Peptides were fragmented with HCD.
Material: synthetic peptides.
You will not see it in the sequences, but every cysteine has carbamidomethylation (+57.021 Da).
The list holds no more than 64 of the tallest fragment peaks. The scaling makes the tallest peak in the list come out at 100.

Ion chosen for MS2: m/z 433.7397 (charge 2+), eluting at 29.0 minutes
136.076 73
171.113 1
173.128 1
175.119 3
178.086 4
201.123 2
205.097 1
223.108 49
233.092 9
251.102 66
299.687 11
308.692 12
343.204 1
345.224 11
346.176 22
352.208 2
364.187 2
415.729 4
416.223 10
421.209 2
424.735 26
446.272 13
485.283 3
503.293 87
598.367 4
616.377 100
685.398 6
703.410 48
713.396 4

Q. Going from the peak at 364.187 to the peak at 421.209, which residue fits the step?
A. A difference of 57.022 is observed; it matches glycine (G), residue mass 57.021.

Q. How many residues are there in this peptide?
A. Its length is 8 residues.

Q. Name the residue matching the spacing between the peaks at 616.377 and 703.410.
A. It works out to 87.033, which fits serine (S) (residue mass 87.032).

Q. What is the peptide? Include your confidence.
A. YSLGTGIR
Reliability: very strong, 99%
Lower-ranked matches: none close

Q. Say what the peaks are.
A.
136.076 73 imm. Y
171.113 1 internal LG
173.128 1 internal SL-CO
175.119 3 y(1)
178.086 4 ?
201.123 2 internal SL
205.097 1 ?
223.108 49 a(2)
233.092 9 b(2)-H2O
251.102 66 b(2)
299.687 11 y(6)-H2O++
308.692 12 y(6)++
343.204 1 y(7)-H2O++
345.224 11 y(3)
346.176 22 b(3)-H2O
352.208 2 y(7)++
364.187 2 b(3)
415.729 4 ?
416.223 10 ?
421.209 2 b(4)
424.735 26 prec-H2O++
446.272 13 y(4)
485.283 3 y(5)-H2O
503.293 87 y(5)
598.367 4 y(6)-H2O
616.377 100 y(6)
685.398 6 y(7)-H2O
703.410 48 y(7)
713.396 4 ?